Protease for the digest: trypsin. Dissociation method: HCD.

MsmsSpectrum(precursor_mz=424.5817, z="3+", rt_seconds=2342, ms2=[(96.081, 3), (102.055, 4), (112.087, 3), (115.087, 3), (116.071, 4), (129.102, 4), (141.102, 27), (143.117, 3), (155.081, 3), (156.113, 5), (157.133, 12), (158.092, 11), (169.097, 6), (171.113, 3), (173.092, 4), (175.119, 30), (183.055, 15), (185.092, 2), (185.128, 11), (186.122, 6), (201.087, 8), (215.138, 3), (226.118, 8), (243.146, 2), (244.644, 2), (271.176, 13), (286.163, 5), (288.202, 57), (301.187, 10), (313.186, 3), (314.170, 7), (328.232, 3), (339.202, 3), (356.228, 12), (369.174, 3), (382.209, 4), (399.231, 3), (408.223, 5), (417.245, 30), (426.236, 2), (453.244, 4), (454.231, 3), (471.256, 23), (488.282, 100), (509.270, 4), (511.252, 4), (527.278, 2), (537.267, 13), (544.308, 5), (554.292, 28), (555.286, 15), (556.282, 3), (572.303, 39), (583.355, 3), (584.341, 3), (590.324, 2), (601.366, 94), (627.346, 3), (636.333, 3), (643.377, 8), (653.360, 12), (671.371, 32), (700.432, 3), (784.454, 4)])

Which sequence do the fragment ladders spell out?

The precursor has m/z 424.5817 and charge 3+, which gives a neutral mass of 1270.723 Da.

From the C-terminus, the y series, with water plus one proton (19.018) as its origin:
y1 175.119: +156.101 = R
y2 288.202: +113.083 = L/I
y3 417.245: +129.043 = E
y4 488.282: +71.037 = A
y5 601.366: +113.084 = L/I
y6 700.432: +99.066 = V
From the last y ion to the intact peptide (MH+): 571.30 = residues left unassigned

b series from the N-terminal end, starting value H+ (1.007):
b1 186.122: +185.115 = K with the terminal +57.02
b2 243.146: +57.024 = G
b3 356.228: +113.082 = L/I
b4 471.256: +115.028 = D
b5 572.303: +101.047 = T
b6 671.371: +99.068 = V
b7 784.454: +113.083 = L/I

(cam)-KGIDTVLAELR matches; calculated mass 1270.725 Da. Telling L from I takes more than these masses.

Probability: 85%
Peak annotations: 102.055 [imm(E)]; 112.087 [imm(R-NH3)]; 143.117 [int(GI-CO)]; 157.133 [int(LA-CO)]; 158.092 [y1-NH3]; 171.113 [int(GI)]; 173.092 [int(AE-CO)]; 175.119 [y1]; 185.128 [int(LA)]; 186.122 [b1]; 201.087 [int(AE)]; 226.118 [b2-NH3]; 243.146 [b2]; 244.644 [y4^2+]; 271.176 [y2-NH3]; 288.202 [y2]; 301.187 [y5^2+]; 314.170 [int(LAE)]; 328.232 [a3]; 339.202 [b3-NH3]; 356.228 [b3]; 399.231 [y3-H2O]; 417.245 [y3]; 453.244 [b4-H2O]; 454.231 [b4-NH3]; 471.256 [b4]; 488.282 [y4]; 544.308 [a5]; 554.292 [b5-H2O]; 572.303 [b5]; 583.355 [y5-H2O]; 584.341 [y5-NH3]; 601.366 [y5]; 643.377 [a6]; 653.360 [b6-H2O]; 671.371 [b6]; 700.432 [y6]; 784.454 [b7]